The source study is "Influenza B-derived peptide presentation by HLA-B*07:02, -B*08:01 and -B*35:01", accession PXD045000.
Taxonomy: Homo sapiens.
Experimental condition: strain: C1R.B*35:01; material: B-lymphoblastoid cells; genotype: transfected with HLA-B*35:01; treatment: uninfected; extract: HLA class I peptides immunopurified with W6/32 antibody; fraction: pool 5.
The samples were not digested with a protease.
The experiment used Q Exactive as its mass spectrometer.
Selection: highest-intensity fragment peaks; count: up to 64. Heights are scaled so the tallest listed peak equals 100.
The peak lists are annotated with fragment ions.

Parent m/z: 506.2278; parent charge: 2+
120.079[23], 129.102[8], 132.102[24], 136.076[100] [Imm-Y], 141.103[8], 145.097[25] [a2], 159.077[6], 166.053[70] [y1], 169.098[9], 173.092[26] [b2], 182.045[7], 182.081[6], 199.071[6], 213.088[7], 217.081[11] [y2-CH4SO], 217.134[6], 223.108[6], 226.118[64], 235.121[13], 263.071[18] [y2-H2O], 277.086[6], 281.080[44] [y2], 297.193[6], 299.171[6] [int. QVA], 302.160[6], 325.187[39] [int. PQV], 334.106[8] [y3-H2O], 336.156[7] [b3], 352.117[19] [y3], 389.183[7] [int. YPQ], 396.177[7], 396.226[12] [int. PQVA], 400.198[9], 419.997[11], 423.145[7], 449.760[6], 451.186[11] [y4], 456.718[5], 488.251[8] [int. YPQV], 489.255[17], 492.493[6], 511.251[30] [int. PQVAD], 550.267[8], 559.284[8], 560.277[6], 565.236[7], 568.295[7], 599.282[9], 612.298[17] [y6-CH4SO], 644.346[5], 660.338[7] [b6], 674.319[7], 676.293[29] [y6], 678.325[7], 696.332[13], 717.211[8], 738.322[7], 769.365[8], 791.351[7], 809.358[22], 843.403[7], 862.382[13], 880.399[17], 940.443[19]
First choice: TAYPQVADM[+15.9949] (0.99)
Modified residues: oxidation on M9
Chemical formula: C43H66N10O16S
Mass error: +3.1 ppm
Cleavages seen: 6 of 8
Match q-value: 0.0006
Neutral mass: 1010.441 Da
Another precursor seems to contribute: APFPHGDSAL/2 at m/z 506.25, with 132.10 y1; 169.10 b2; 599.28 y6; 696.33 y7; 809.36 b8; 843.40 y8; 880.40 b9